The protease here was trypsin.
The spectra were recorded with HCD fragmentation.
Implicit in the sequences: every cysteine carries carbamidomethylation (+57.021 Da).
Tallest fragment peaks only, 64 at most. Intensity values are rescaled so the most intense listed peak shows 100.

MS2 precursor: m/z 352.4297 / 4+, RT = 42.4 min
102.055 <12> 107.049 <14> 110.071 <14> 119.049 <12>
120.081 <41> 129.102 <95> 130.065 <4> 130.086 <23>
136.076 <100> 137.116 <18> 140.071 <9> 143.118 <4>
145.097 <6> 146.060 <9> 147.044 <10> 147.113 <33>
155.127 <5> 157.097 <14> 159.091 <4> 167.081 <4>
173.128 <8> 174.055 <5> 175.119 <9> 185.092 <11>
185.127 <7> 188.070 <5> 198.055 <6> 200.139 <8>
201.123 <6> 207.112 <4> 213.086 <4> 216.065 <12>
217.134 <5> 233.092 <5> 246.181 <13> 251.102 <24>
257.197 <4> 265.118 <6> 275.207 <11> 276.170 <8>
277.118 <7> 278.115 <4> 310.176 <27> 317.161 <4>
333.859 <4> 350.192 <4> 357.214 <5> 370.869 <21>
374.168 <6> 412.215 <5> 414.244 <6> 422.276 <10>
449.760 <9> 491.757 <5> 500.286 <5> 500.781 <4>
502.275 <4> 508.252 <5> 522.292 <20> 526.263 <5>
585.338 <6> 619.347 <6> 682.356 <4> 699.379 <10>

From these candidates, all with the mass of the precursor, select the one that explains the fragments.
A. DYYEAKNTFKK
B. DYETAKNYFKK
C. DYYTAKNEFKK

Selected: B, DYETAKNYFKK.

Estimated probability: 99%
Explained peaks: immonium E = 102.055 | immonium F = 120.081 | y1-H2O+ = 129.102 | y1-NH3+ = 130.086 | immonium Y = 136.076 | y1+ = 147.113 | a2+ = 251.102 | y2-H2O+ = 257.197 | y2+ = 275.207 | y8+++ = 333.859 | y5++ = 350.192 | y6++ = 414.244 | y3+ = 422.276 | y7++ = 449.760 | y8++ = 500.286 | y4+ = 585.338 | y5-NH3+ = 682.356 | y5+ = 699.379